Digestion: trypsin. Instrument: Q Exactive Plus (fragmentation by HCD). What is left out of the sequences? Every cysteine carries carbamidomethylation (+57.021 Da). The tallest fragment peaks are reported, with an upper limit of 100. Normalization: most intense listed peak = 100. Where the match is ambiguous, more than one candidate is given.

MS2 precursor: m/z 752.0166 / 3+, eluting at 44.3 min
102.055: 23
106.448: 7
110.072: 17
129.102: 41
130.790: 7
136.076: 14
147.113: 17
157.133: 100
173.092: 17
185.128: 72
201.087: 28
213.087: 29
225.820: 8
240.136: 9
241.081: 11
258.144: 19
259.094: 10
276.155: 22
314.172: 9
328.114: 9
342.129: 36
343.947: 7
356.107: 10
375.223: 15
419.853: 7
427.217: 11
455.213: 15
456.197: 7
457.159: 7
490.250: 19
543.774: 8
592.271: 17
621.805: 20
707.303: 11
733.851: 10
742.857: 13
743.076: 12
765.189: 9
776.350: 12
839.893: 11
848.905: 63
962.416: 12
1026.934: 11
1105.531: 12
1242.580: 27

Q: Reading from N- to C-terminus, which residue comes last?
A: Lysine, K.

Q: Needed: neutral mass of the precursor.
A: 2253.028 Da, which is the difference m/z − 1.00728 multiplied by 3.

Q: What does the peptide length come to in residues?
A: The peptide has 19 residues.

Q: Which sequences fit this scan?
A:
  LAEEDPDEIHDDEKKDVEK (confidence 0.99)

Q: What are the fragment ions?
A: 102.055 immonium E, 110.072 immonium H, 129.102 y1-H2O, 147.113 y1, 157.133 a2, 173.092 int. AE-CO, 185.128 b2, 201.087 int. AE, 213.087 int. DP, 241.081 int. EE-H2O, 258.144 y2-H2O, 259.094 int. EE, 276.155 y2, 314.172 b3, 328.114 int. DPD, 342.129 int. EDP, 375.223 y3, 455.213 int. PDEI, 457.159 int. EDPD, 490.250 y4, 592.271 int. PDEIH, 621.805 y10(2+), 707.303 int. PDEIHD, 742.857 y12(2+), 839.893 y14-H2O(2+), 848.905 y14(2+), 1105.531 y9

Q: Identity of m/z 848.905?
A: Ion y14(2+) is the peak at m/z 848.905: the last 14 residues (PDEIHDDEKKDVEK), charge 2+.

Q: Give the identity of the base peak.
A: The peak at m/z 157.133 comes from a2, that is, the first 2 residues (LA), charge 1+, minus CO.

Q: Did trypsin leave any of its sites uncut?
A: The count is 2, after K14 and K15.

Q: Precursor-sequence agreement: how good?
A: Against the calculated m/z of 752.0168, the error is -0.2 ppm.